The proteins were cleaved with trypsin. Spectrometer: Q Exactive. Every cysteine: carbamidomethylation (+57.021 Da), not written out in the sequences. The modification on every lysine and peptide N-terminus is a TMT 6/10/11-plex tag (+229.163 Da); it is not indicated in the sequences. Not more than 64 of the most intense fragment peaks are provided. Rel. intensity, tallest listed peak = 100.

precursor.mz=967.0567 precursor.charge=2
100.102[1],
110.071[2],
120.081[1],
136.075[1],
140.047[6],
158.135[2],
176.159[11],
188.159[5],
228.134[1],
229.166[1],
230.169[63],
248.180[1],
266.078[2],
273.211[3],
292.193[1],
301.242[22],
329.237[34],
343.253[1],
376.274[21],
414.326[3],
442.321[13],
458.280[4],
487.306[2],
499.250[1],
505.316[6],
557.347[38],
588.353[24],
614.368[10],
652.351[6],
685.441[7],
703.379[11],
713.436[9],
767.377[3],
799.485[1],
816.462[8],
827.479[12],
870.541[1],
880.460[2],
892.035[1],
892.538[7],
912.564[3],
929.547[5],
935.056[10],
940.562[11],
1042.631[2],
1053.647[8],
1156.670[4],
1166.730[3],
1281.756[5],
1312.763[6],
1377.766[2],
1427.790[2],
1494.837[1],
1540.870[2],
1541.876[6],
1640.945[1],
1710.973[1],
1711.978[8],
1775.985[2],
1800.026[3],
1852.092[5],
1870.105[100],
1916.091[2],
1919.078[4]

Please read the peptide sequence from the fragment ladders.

The precursor's neutral mass is 1932.099 Da, given m/z 967.0567 and charge 2+.

We read the y series from the C-terminus, starting from water plus a proton (19.018):
y1 376.274: +357.256 = K(+229.16)
y2 505.316: +129.042 = E
y3 652.351: +147.035 = M(+15.99)
y4 767.377: +115.026 = D
y5 880.460: +113.083 = L/I
From: last y ion; to: whole peptide (MH+); difference: 1052.65 = an unresolved gap

For the b series, read from the N-terminus and start from a proton (1.007):
b1 329.237: +328.230 = V with the terminal +229.16
b2 442.321: +113.084 = L/I
b3 557.347: +115.026 = D
b4 614.368: +57.021 = G
b5 713.436: +99.068 = V
b6 827.479: +114.043 = N
b7 940.562: +113.083 = L/I
b8 1053.647: +113.085 = L/I
b9 1166.730: +113.083 = L/I
b10 1281.756: +115.026 = D
Step from the final b ion to the whole peptide (MH+ - H2O): 633.34 = an unresolved gap

The peptide VIDGVNLLIDM[Oxidation]EK is the match, with a theoretical mass of 1932.101 Da. The steps do not tell L from I, so the letters chosen there are not shown by the ladders.

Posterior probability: 99%
Identified fragments:
- 230.169: cleaved tag
- 301.242: a1
- 329.237: b1
- 376.274: y1
- 414.326: a2
- 442.321: b2
- 487.306: y2-H2O
- 505.316: y2
- 557.347: b3
- 588.353: y3-CH4SO
- 614.368: b4
- 652.351: y3
- 685.441: a5
- 703.379: y4-CH4SO
- 713.436: b5
- 767.377: y4
- 799.485: a6
- 816.462: y5-CH4SO
- 827.479: b6
- 880.460: y5
- 912.564: a7
- 929.547: y6-CH4SO
- 935.056: precursor-CH4SO++
- 940.562: b7
- 1042.631: y7-CH4SO
- 1053.647: b8
- 1156.670: y8-CH4SO
- 1166.730: b9
- 1281.756: b10
- 1312.763: y10-CH4SO
- 1427.790: y11-CH4SO
- 1540.870: y12-CH4SO